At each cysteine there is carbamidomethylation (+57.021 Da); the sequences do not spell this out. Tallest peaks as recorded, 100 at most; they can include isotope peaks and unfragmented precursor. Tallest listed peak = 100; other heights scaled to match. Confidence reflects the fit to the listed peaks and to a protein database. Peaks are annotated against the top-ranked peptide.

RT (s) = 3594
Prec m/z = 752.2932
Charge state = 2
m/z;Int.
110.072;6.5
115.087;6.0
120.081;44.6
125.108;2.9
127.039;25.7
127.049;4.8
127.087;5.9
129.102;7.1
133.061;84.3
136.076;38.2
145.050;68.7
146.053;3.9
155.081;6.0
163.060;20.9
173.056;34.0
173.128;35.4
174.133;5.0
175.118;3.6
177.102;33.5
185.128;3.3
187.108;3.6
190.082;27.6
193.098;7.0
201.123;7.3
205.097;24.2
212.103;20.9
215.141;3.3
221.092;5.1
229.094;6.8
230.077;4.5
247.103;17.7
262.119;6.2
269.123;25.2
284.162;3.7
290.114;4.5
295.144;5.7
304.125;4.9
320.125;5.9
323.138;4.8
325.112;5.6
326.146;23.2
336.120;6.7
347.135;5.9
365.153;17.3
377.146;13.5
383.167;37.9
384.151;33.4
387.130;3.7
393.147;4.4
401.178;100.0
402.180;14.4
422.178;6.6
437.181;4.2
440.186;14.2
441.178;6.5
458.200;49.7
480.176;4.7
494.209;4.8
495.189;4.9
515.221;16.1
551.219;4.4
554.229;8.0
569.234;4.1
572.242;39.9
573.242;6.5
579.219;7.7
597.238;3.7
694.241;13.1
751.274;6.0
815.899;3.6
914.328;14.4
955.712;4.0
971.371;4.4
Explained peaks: 120.081: immonium F, 127.087: internal GP-CO, 133.061: y1, 136.076: immonium Y, 155.081: internal GP, 173.056: y2-NH3, 177.102: a2, 190.082: y2, 193.098: internal GY-CO, 205.097: b2, 212.103: internal GGP, 221.092: internal GY, 229.094: y3-H2O, 230.077: y3-NH3, 247.103: y3, 262.119: b3, 269.123: internal GGGP, 304.125: y4, 320.125: internal FGD, 336.120: internal DGY, 377.146: b4, 384.151: y5-NH3, 401.178: y5, 402.180: y5 M+1, 441.178: y6-NH3, 458.200: y6, 515.221: y7, 572.242: y8, 573.242: y8 M+1, 579.219: b6-H2O, 694.241: b7-H2O, 914.328: b9-H2O
Candidate: GFGDGYN[Deamidated]GYGGGPGGGN [firm, 99%]
Mods: deamidation on N7; Chemical formula: C64H82N18O25; Protein: Heterogeneous nuclear ribonucleoproteins A2/B1 (HNRNPA2B1, P22626); Residues: 239-255; Organism: Homo sapiens; Precursor neutral mass: 1502.572 Da; Residues whose order the peaks leave open: G1-F2, G5-Y9

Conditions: Species sampled: Homo sapiens. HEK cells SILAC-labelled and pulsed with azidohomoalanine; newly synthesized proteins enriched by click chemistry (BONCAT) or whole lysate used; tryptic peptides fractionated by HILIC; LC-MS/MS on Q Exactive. Sample details: material: cultured cells; fraction: HILIC fraction 12. Ions fragmented via HCD.